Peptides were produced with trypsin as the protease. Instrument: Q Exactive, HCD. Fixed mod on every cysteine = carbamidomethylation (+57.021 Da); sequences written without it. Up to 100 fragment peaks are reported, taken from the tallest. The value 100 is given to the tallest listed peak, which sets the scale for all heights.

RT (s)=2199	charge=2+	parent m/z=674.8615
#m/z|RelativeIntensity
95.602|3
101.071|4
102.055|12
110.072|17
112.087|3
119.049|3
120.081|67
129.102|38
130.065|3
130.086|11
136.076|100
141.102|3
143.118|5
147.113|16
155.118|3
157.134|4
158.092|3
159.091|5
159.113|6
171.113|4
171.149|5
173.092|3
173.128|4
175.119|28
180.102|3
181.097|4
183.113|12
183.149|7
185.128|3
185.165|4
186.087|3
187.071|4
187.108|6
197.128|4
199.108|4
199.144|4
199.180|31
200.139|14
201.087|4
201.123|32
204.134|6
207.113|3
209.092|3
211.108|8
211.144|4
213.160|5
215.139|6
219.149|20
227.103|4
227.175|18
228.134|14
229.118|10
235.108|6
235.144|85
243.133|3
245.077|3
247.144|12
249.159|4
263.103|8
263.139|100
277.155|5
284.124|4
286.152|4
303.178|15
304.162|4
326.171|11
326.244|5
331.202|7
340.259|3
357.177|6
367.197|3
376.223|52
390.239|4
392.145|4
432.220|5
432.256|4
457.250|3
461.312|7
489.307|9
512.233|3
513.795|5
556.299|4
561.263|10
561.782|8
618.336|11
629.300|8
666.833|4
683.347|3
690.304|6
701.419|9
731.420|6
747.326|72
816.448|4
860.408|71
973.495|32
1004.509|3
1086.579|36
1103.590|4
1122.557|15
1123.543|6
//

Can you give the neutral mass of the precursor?
First m/z − 1.00728, then × 2: 1347.708 Da.

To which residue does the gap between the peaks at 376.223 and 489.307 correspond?
A residue mass of 113.084, that of leucine or isoleucine (L/I), matches the observed gap of 113.084.

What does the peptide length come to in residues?
It contains 11 residues.

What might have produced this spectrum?
YVLILGEEEQR
Estimated confidence: high

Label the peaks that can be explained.
Q immonium 101.071; E immonium 102.055; R-NH3 immonium 112.087; Y immonium 136.076; int LG-CO 143.118; y1-NH3 158.092; int LG 171.113; y1 175.119; int VL-CO 185.165; int GE 187.071; int LI-CO 199.180; int VL 213.160; int LI 227.175; a2 235.144; b2 263.139; y2-NH3 286.152; y2 303.178; int VLI 326.244; int LIL 340.259; b3 376.223; y3 432.220; a4 461.312; b4 489.307; y4 561.263; y5 690.304; y6 747.326; y7 860.408; y8 973.495; y9 1086.579

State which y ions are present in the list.
y1, y2, y3, y4, y5, y6, y7, y8 and y9.